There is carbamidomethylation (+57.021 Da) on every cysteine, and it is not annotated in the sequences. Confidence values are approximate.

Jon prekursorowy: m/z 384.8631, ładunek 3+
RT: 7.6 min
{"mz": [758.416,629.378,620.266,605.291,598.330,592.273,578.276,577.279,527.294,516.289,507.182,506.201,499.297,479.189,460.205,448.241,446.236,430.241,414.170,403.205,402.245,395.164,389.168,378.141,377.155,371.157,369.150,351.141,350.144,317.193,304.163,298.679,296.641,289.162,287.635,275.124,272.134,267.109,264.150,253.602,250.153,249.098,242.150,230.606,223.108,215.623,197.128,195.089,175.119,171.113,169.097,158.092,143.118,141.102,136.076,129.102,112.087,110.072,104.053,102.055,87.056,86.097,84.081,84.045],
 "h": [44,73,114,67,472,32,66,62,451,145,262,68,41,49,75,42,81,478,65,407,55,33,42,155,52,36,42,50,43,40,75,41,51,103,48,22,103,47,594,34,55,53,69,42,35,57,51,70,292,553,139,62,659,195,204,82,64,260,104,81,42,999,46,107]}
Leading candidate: QEHELINNR (prob. 99%)
Modifications: none
Error: -0.7 ppm
Organism: Myxococcus xanthus
Neutral mass: 1151.567 Da
Order not shown by the fragments: Q1-E2
Peaks accounted for:
175.119: y1
289.162: y2
403.205: y3
516.289: y4
629.378: y5
758.416: y6
448.241: y7^2
395.164: b3
158.092: y1-NH3
272.134: y2-NH3
377.155: b3-H2O
378.141: b3-NH3
506.201: b4-H2O
507.182: b4-NH3
253.602: b4-H2O^2
620.266: b5-NH3
84.045: E-H2O immonium
86.097: L/I immonium
87.056: N immonium
102.055: E immonium
110.072: H immonium
112.087: R-NH3 immonium

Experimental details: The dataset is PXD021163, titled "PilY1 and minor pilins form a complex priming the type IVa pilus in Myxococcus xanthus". The sample is from Myxococcus xanthus DK 1622. Experimental condition: strain: DK1622 derivative. The proteins underwent trypsin digestion. Mass spectrometer: Q Exactive.